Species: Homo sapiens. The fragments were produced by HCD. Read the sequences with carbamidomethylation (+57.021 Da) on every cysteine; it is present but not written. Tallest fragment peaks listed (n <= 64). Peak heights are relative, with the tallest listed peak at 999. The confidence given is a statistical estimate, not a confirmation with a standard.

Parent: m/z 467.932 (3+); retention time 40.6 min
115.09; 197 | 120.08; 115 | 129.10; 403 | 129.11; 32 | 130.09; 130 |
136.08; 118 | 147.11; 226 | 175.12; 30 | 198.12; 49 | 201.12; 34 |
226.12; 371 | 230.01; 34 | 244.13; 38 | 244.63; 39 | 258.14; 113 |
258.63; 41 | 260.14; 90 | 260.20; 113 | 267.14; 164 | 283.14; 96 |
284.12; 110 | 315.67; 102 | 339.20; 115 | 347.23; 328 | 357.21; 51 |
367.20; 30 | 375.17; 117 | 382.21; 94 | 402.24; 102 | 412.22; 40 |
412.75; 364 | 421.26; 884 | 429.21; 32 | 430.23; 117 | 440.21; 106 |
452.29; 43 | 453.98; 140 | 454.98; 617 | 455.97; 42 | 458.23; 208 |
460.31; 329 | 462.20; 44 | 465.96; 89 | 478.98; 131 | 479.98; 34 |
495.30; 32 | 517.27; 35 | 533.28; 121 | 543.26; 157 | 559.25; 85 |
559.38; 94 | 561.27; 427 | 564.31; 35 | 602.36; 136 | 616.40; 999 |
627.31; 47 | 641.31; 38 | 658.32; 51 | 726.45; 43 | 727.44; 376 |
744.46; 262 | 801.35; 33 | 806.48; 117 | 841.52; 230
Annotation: 147.11: y1 | 260.20: y2 | 347.23: y3 | 460.31: y4 | 559.38: y5 | 616.40: y6 | 744.46: y7 | 841.52: y8 | 421.26: y8²⁺ | 260.14: b2 | 375.17: b3 | 462.20: b4 | 561.27: b5 | 658.32: b6 | 129.10: y1-H2O | 130.09: y1-NH3 | 726.45: y7-H2O | 727.44: y7-NH3 | 412.75: y8-NH3²⁺ | 543.26: b5-H2O | 533.28: a5 | 198.12: int. PQ-CO | 201.12: int. IS | 226.12: int. PQ | 244.13: int. KD | 283.14: int. PQG | 357.21: int. GVIS | 382.21: int. VPQG | 412.22: int. SVPQ | 430.23: int. KDSV | 495.30: int. PQGVI
Leading candidate: MKDSVPQGVISLK
Estimated confidence: very high
Modified residues: none | Matched intensity: 67% | Bonds covered: 11 of 12 | Protein match: Long-chain fatty acid transport protein 6 (SLC27A6, Q9Y2P4) | Location: 182-194 | Measured neutral mass: 1400.774 Da